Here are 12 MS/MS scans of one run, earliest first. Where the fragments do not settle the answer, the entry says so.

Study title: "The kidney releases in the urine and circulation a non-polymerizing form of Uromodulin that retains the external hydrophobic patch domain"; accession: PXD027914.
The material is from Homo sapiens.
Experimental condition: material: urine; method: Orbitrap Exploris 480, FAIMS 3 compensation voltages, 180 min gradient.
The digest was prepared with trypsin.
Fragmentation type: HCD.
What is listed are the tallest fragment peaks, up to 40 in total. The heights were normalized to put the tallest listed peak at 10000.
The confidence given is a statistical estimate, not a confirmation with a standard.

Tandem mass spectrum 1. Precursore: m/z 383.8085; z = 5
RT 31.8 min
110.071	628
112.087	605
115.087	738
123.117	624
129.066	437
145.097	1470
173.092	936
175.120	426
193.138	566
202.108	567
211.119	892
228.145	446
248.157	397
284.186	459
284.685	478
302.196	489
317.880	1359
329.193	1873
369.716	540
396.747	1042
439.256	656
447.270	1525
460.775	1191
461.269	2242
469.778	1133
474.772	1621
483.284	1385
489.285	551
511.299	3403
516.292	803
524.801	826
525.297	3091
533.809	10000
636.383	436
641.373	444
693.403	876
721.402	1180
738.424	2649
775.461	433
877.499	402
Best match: TARPPLREQQFN(+0.98)STIR, 55%; TARPPLREQQ(+0.98)FNSTIR, 20%; other, 25%
Ion assignments, taking the likeliest candidate:
110.071	628 "?"
112.087	605 "imm R-NH3"
115.087	738 "?"
123.117	624 "?"
129.066	437 "?"
145.097	1470 "a2"
173.092	936 "b2"
175.120	426 "y1"
193.138	566 "?"
202.108	567 "?"
211.119	892 "?"
228.145	446 "?"
248.157	397 "?"
284.186	459 "?"
284.685	478 "?"
302.196	489 "?"
317.880	1359 "?"
329.193	1873 "b3"
369.716	540 "?"
396.747	1042 "b7++"
439.256	656 "?"
447.270	1525 "?"
460.775	1191 "?"
461.269	2242 "b8++"
469.778	1133 "?"
474.772	1621 "?"
483.284	1385 "?"
489.285	551 "?"
511.299	3403 "?"
516.292	803 "b9-H2O++"
524.801	826 "?"
525.297	3091 "b9++"
533.809	10000 "?"
636.383	436 "b6"
641.373	444 "?"
693.403	876 "?"
721.402	1180 "internal PPLREQ"
738.424	2649 "?"
775.461	433 "b7-NH3"
877.499	402 "?"

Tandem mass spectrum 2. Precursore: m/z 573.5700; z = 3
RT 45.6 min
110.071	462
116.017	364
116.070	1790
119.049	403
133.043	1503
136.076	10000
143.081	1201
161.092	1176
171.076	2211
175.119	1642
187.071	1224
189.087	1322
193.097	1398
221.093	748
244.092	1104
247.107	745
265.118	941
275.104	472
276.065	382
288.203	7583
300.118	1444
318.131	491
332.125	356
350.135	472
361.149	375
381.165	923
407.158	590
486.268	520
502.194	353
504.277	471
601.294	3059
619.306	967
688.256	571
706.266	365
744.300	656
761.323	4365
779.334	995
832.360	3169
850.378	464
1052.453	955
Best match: no peptide assigned

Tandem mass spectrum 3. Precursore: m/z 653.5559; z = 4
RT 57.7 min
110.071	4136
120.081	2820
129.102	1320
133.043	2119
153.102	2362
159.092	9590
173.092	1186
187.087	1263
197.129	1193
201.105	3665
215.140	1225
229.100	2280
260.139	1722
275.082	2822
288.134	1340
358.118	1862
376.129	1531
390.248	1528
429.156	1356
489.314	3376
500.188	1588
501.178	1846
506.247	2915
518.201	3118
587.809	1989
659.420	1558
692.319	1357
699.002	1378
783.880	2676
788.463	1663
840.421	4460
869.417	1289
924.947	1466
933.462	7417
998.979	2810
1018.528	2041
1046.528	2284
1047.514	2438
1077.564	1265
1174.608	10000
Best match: C(+57.02)NTAAPMWLN(-17.03)GTHPSSDEGIVSRK, 70%; other, 30%
Ion assignments:
110.071	4136 "imm H"
120.081	2820 "?"
129.102	1320 "y1-H2O"
133.043	2119 "a1"
153.102	2362 "?"
159.092	9590 "imm W"
173.092	1186 "internal TA"
187.087	1263 "?"
197.129	1193 "?"
201.105	3665 "internal PM-CO"
215.140	1225 "?"
229.100	2280 "internal PM"
260.139	1722 "?"
275.082	2822 "b2"
288.134	1340 "?"
358.118	1862 "b3-H2O"
376.129	1531 "b3"
390.248	1528 "y3"
429.156	1356 "b4-H2O"
489.314	3376 "y4"
500.188	1588 "b5-H2O"
501.178	1846 "b5-NH3"
506.247	2915 "?"
518.201	3118 "b5"
587.809	1989 "y11++"
659.420	1558 "y6"
692.319	1357 "?"
699.002	1378 "?"
783.880	2676 "y15++"
788.463	1663 "y7"
840.421	4460 "y16++"
869.417	1289 "?"
924.947	1466 "y17-NH3++"
933.462	7417 "y17++"
998.979	2810 "y18++"
1018.528	2041 "?"
1046.528	2284 "?"
1047.514	2438 "y19++"
1077.564	1265 "y10"
1174.608	10000 "y11"

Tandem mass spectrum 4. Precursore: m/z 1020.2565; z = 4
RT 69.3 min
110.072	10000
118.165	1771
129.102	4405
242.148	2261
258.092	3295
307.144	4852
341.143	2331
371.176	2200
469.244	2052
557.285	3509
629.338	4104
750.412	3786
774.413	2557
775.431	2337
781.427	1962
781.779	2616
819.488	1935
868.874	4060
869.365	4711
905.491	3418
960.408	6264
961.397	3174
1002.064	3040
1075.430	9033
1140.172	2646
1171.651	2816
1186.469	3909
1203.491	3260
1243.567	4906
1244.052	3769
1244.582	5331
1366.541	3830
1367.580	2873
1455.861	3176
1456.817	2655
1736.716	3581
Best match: LQGSM(+15.99)LKPSSLVVVHPLAKPGADPC(+57.02)LYQN(+0.98)GGC(+57.02)EHIC(+57.02)K, 85%; other, 15%
Theoretical neutral mass: 4076.9944 Da; Share of listed intensity explained: 63%; Backbone bonds with an ion: 11 of 36; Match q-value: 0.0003
Ion assignments:
110.072	10000 "imm H"
118.165	1771 "?"
129.102	4405 "y1-H2O"
242.148	2261 "b2"
258.092	3295 "internal PC(+57.02)"
307.144	4852 "y2"
341.143	2331 "internal PGAD"
371.176	2200 "internal PC(+57.02)L"
469.244	2052 "?"
557.285	3509 "y4"
629.338	4104 "b12++"
750.412	3786 "?"
774.413	2557 "b7"
775.431	2337 "?"
781.427	1962 "b23+++"
781.779	2616 "?"
819.488	1935 "?"
868.874	4060 "y14++"
869.365	4711 "?"
905.491	3418 "?"
960.408	6264 "y8"
961.397	3174 "?"
1002.064	3040 "?"
1075.430	9033 "y9"
1140.172	2646 "?"
1171.651	2816 "b23++"
1186.469	3909 "y10-NH3"
1203.491	3260 "y10"
1243.567	4906 "y22++"
1244.052	3769 "?"
1244.582	5331 "?"
1366.541	3830 "y11"
1367.580	2873 "?"
1455.861	3176 "?"
1456.817	2655 "?"
1736.716	3581 "y14"

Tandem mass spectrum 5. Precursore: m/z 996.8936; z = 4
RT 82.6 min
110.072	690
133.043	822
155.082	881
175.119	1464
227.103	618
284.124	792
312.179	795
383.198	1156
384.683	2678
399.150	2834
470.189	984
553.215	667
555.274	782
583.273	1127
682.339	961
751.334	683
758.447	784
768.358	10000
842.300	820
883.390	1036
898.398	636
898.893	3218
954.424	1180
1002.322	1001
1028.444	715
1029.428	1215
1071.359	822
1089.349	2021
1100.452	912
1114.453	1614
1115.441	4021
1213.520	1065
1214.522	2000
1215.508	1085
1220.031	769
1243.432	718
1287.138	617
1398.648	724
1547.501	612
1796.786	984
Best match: none found

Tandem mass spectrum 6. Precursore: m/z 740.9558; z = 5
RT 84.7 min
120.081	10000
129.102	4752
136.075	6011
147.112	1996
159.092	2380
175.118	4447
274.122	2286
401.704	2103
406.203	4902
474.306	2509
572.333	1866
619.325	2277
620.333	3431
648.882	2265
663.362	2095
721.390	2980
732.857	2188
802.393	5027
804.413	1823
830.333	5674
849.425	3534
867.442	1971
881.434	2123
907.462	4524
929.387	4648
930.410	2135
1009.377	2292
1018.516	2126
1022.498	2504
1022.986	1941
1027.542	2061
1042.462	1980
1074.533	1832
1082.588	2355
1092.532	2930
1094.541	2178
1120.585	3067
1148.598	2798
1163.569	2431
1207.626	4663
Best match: DRQDGEEVLQC(+57.02)MPVC(+57.02)GRPVTPIAQN(+0.98)QTTLGSSR, 70%; DRQDGEEVLQC(+57.02)MPVC(+57.02)GRPVTPIAQ(+0.98)NQTTLGSSR, 15%; other, 15%
The peaks do not settle the modification site.
Ion assignments, taking the likeliest candidate:
120.081	10000 "?"
129.102	4752 "?"
136.075	6011 "?"
147.112	1996 "?"
159.092	2380 "?"
175.118	4447 "y1"
274.122	2286 "?"
401.704	2103 "?"
406.203	4902 "y4"
474.306	2509 "?"
572.333	1866 "?"
619.325	2277 "?"
620.333	3431 "y6"
648.882	2265 "?"
663.362	2095 "?"
721.390	2980 "y7"
732.857	2188 "?"
802.393	5027 "?"
804.413	1823 "?"
830.333	5674 "b7"
849.425	3534 "?"
867.442	1971 "?"
881.434	2123 "?"
907.462	4524 "?"
929.387	4648 "b8"
930.410	2135 "?"
1009.377	2292 "?"
1018.516	2126 "?"
1022.498	2504 "y19++"
1022.986	1941 "?"
1027.542	2061 "?"
1042.462	1980 "b9"
1074.533	1832 "y10-H2O"
1082.588	2355 "?"
1092.532	2930 "y10"
1094.541	2178 "?"
1120.585	3067 "y21++"
1148.598	2798 "?"
1163.569	2431 "y11"
1207.626	4663 "?"

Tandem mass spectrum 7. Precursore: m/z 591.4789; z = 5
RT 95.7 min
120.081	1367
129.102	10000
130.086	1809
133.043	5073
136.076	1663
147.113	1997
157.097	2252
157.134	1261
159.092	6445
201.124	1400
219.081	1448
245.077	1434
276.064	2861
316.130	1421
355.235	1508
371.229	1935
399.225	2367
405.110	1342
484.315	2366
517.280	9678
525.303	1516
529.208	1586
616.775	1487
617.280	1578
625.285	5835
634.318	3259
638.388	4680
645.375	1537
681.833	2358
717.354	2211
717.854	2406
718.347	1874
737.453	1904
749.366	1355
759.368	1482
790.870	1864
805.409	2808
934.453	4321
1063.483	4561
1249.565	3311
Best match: LKELPGVC(+57.02)N(+0.98)ETMM(+15.99)ALWEEC(+57.02)KPC(+57.02)LK, 85%; other, 15%
Theoretical neutral mass: 2952.3564 Da; Share of listed intensity explained: 83%; Backbone bonds with an ion: 14 of 23
Ion assignments:
120.081	1367 "?"
129.102	10000 "y1-H2O"
130.086	1809 "y1-NH3"
133.043	5073 "imm C(cam)"
136.076	1663 "?"
147.113	1997 "y1"
157.097	2252 "internal GV"
157.134	1261 "?"
159.092	6445 "imm W"
201.124	1400 "?"
219.081	1448 "internal M(+15.99)A"
245.077	1434 "internal N(+0.98)E"
276.064	2861 "internal C(+57.02)N(+0.98)"
316.130	1421 "internal WE"
355.235	1508 "?"
371.229	1935 "b3"
399.225	2367 "?"
405.110	1342 "internal C(+57.02)N(+0.98)E"
484.315	2366 "b4"
517.280	9678 "y4"
525.303	1516 "?"
529.208	1586 "internal PGVC(+57.02)N(+0.98)"
616.775	1487 "y9-NH3++"
617.280	1578 "y9-NH3++ isotope"
625.285	5835 "y9++"
634.318	3259 "?"
638.388	4680 "b6"
645.375	1537 "y5"
681.833	2358 "y10++"
717.354	2211 "y11++"
717.854	2406 "y11++ isotope"
718.347	1874 "?"
737.453	1904 "b7"
749.366	1355 "?"
759.368	1482 "?"
790.870	1864 "y12++"
805.409	2808 "y6"
934.453	4321 "y7"
1063.483	4561 "y8"
1249.565	3311 "y9"

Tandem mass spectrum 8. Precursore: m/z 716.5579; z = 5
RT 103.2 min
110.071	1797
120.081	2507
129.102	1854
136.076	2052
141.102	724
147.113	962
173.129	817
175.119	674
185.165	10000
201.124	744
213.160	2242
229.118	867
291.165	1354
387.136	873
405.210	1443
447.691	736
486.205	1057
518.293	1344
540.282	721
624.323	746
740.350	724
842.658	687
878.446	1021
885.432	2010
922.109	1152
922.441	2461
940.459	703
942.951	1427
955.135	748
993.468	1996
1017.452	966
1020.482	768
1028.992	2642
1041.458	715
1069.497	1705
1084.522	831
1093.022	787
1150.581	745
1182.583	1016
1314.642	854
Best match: VIDGMTVVHSIELQATDGHDRPLTN(+0.98)C(+57.02)SIINSGK, 85%; other, 15%
Theoretical neutral mass: 3577.7505 Da; Share of listed intensity explained: 68%; Backbone bonds with an ion: 14 of 32; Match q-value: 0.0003
Ion assignments:
110.071	1797 "imm H"
120.081	2507 "?"
129.102	1854 "y1-H2O"
136.076	2052 "?"
141.102	724 "?"
147.113	962 "y1"
173.129	817 "internal TV-CO"
175.119	674 "?"
185.165	10000 "a2"
201.124	744 "internal TV"
213.160	2242 "b2"
229.118	867 "internal ID"
291.165	1354 "y3"
387.136	873 "?"
405.210	1443 "y4"
447.691	736 "?"
486.205	1057 "?"
518.293	1344 "y5"
540.282	721 "?"
624.323	746 "?"
740.350	724 "?"
842.658	687 "?"
878.446	1021 "y8"
885.432	2010 "y16++"
922.109	1152 "y25+++"
922.441	2461 "y25+++ isotope"
940.459	703 "?"
942.951	1427 "y17++"
955.135	748 "y26+++"
993.468	1996 "y9"
1017.452	966 "?"
1020.482	768 "y19-NH3++"
1028.992	2642 "y19++"
1041.458	715 "?"
1069.497	1705 "?"
1084.522	831 "y30+++"
1093.022	787 "y20++"
1150.581	745 "?"
1182.583	1016 "?"
1314.642	854 "?"

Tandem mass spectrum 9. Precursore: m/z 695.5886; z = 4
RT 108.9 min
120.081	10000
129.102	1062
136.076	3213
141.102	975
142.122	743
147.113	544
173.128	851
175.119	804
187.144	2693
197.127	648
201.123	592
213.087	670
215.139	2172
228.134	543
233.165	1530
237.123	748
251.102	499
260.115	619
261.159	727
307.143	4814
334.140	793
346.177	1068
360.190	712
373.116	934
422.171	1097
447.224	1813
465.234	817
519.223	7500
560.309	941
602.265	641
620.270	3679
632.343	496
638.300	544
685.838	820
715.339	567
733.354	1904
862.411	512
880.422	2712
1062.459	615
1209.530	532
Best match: ITYSIVQTNC(+57.02)SKEN(+0.98)FLFLTPDC(+57.02)K, 45%; ITYSIVQTN(+0.98)C(+57.02)SKENFLFLTPDC(+57.02)K, 35%; ITYSIVQ(+0.98)TNC(+57.02)SKENFLFLTPDC(+57.02)K, 10%; other, 10%
The peaks do not settle the modification site.
Ion assignments, taking the likeliest candidate:
120.081	10000 "imm F"
129.102	1062 "y1-H2O"
136.076	3213 "imm Y"
141.102	975 "?"
142.122	743 "?"
147.113	544 "y1"
173.128	851 "internal SI-CO"
175.119	804 "?"
187.144	2693 "a2"
197.127	648 "b2-H2O"
201.123	592 "internal SI"
213.087	670 "internal PD"
215.139	2172 "b2"
228.134	543 "internal VQ"
233.165	1530 "internal FL-CO"
237.123	748 "?"
251.102	499 "internal YS"
260.115	619 "y4++"
261.159	727 "internal FL"
307.143	4814 "y2"
334.140	793 "?"
346.177	1068 "?"
360.190	712 "b3-H2O"
373.116	934 "internal PDC(+57.02)"
422.171	1097 "y3"
447.224	1813 "b4-H2O"
465.234	817 "b4"
519.223	7500 "y4"
560.309	941 "b5-H2O"
602.265	641 "y5-H2O"
620.270	3679 "y5"
632.343	496 "?"
638.300	544 "?"
685.838	820 "?"
715.339	567 "y6-H2O"
733.354	1904 "y6"
862.411	512 "y7-H2O"
880.422	2712 "y7"
1062.459	615 "?"
1209.530	532 "?"

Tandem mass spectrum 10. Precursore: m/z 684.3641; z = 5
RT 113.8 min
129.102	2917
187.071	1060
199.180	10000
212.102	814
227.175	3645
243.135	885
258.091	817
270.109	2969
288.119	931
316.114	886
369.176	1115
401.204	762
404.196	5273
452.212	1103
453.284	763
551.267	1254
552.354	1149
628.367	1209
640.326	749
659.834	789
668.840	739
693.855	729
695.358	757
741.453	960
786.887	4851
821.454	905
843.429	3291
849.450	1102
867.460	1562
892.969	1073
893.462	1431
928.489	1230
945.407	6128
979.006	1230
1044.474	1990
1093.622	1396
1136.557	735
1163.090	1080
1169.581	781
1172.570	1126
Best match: IIEGEPNLKVPGN(+0.98)VTAVLGETLKVPC(+57.02)HFPC(+57.02)K, 80%; other, 20%
Ion assignments:
129.102	2917 "y1-H2O"
187.071	1060 "internal EG"
199.180	10000 "a2"
212.102	814 "internal PN"
227.175	3645 "b2"
243.135	885 "internal IE"
258.091	817 "internal PC(+57.02)"
270.109	2969 "internal PGN(+0.98)"
288.119	931 "internal GET"
316.114	886 "internal EGE"
369.176	1115 "internal VPGN(+0.98)"
401.204	762 "internal LGET"
404.196	5273 "y3"
452.212	1103 "?"
453.284	763 "internal PNLK"
551.267	1254 "y4"
552.354	1149 "internal PNLKV"
628.367	1209 "?"
640.326	749 "?"
659.834	789 "?"
668.840	739 "?"
693.855	729 "y11++"
695.358	757 "?"
741.453	960 "?"
786.887	4851 "y13++"
821.454	905 "?"
843.429	3291 "y14++"
849.450	1102 "?"
867.460	1562 "?"
892.969	1073 "y15++"
893.462	1431 "?"
928.489	1230 "y16++"
945.407	6128 "y7"
979.006	1230 "y17++"
1044.474	1990 "y8"
1093.622	1396 "b10"
1136.557	735 "?"
1163.090	1080 "y21++"
1169.581	781 "?"
1172.570	1126 "y9"

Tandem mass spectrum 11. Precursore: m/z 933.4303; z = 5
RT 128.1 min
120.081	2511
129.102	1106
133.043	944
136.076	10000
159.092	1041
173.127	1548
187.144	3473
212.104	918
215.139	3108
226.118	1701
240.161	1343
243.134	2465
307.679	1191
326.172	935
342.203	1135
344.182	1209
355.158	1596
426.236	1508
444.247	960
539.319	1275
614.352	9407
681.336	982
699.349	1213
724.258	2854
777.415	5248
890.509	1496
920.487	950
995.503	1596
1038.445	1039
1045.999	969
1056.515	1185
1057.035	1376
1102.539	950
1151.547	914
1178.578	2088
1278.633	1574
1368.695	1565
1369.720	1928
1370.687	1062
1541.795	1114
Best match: TIQTIC(+57.02)LPSM(+15.99)YNDPQFGTSC(+57.02)EITGFGKEN(+0.98)STDYLYPEQLK, 40%; other, 60%
Ion assignments:
120.081	2511 "imm F"
129.102	1106 "y1-H2O"
133.043	944 "imm C(cam)"
136.076	10000 "imm Y"
159.092	1041 "?"
173.127	1548 "?"
187.144	3473 "a2"
212.104	918 "?"
215.139	3108 "b2"
226.118	1701 "internal PQ"
240.161	1343 "?"
243.134	2465 "internal EI"
307.679	1191 "y5++"
326.172	935 "b3-NH3"
342.203	1135 "?"
344.182	1209 "internal EIT"
355.158	1596 "?"
426.236	1508 "b4-H2O"
444.247	960 "b4"
539.319	1275 "b5-H2O"
614.352	9407 "y5"
681.336	982 "?"
699.349	1213 "b6-H2O"
724.258	2854 "internal PSM(+15.99)YND"
777.415	5248 "y6"
890.509	1496 "y7"
920.487	950 "?"
995.503	1596 "?"
1038.445	1039 "?"
1045.999	969 "y18++"
1056.515	1185 "?"
1057.035	1376 "?"
1102.539	950 "y19++"
1151.547	914 "?"
1178.578	2088 "?"
1278.633	1574 "?"
1368.695	1565 "?"
1369.720	1928 "?"
1370.687	1062 "?"
1541.795	1114 "?"

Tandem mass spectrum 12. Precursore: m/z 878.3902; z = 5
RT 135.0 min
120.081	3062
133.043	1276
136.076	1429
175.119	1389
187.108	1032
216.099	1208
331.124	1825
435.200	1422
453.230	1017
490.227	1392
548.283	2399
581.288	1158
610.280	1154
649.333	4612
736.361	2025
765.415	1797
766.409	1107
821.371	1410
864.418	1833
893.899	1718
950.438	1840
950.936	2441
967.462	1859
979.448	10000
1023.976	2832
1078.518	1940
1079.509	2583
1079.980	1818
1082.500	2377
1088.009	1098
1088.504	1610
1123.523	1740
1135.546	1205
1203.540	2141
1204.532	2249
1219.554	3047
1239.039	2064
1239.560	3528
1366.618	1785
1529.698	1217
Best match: RYN(+0.98)LTSQDVGSGTSN(+0.98)NSQAC(+57.02)AQFLEQYFHDSDLAQFMR, 45%; RYN(+0.98)LTSQDVGSGTSNN(+0.98)SQAC(+57.02)AQFLEQYFHDSDLAQFMR, 40%; RYN(+0.98)LTSQDVGSGTSNNSQ(+0.98)AC(+57.02)AQFLEQYFHDSDLAQFMR, 10%
The peaks do not settle the modification site.
Ion assignments, taking the likeliest candidate:
120.081	3062 "imm F"
133.043	1276 "imm C(cam)"
136.076	1429 "imm Y"
175.119	1389 "y1"
187.108	1032 "?"
216.099	1208 "internal SQ"
331.124	1825 "internal SQD"
435.200	1422 "b3"
453.230	1017 "y3"
490.227	1392 "b8++"
548.283	2399 "b4"
581.288	1158 "y4"
610.280	1154 "y10++"
649.333	4612 "b5"
736.361	2025 "b6"
765.415	1797 "y6"
766.409	1107 "?"
821.371	1410 "?"
864.418	1833 "b7"
893.899	1718 "y14++"
950.438	1840 "y15++"
950.936	2441 "y15++ isotope"
967.462	1859 "y8"
979.448	10000 "b8"
1023.976	2832 "y16++"
1078.518	1940 "b9"
1079.509	2583 "y17-NH3++"
1079.980	1818 "?"
1082.500	2377 "y9"
1088.009	1098 "y17++"
1088.504	1610 "y17++ isotope"
1123.523	1740 "y18++"
1135.546	1205 "b10"
1203.540	2141 "y19++"
1204.532	2249 "?"
1219.554	3047 "y10"
1239.039	2064 "y20++"
1239.560	3528 "?"
1366.618	1785 "y11"
1529.698	1217 "y12"